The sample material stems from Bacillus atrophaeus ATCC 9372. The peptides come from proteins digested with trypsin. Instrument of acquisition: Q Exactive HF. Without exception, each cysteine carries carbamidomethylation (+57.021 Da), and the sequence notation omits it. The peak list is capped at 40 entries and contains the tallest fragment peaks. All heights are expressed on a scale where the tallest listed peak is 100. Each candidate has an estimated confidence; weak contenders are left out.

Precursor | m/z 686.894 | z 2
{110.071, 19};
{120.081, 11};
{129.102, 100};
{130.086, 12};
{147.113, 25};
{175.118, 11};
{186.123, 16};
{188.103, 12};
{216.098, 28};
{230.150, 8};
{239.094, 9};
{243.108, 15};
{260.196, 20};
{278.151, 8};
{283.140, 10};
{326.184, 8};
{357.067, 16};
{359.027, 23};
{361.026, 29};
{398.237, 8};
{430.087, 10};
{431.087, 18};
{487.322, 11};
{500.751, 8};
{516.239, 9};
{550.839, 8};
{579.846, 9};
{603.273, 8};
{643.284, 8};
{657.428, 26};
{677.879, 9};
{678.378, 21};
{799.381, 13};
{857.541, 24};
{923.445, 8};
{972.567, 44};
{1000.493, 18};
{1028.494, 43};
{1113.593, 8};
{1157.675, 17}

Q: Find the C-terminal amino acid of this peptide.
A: K = lysine.

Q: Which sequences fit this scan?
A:
1. TNGKDSIGINIIK - 0.99

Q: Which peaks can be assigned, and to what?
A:
| m/z | ion |
|---|---|
| 129.102 | y1-H2O |
| 972.567 | y9 |
| 216.098 | b2 |
| 657.428 | y6 |
| 147.113 | y1 |
| 857.541 | y8 |
| 678.378 | precursor-NH3^2 |
| 260.196 | y2 |
| 1000.493 | b10 |
| 1157.675 | y11 |
| 186.123 | internal GK |
| 188.103 | a2 |
| 130.086 | y1-NH3 |
| 487.322 | y4 |
| 516.239 | b5 |
| 677.879 | precursor-H2O^2 |
| 603.273 | b6 |
| 550.839 | y10^2 |
| 500.751 | b10^2 |
| 398.237 | internal IGIN |
| 1113.593 | b11 |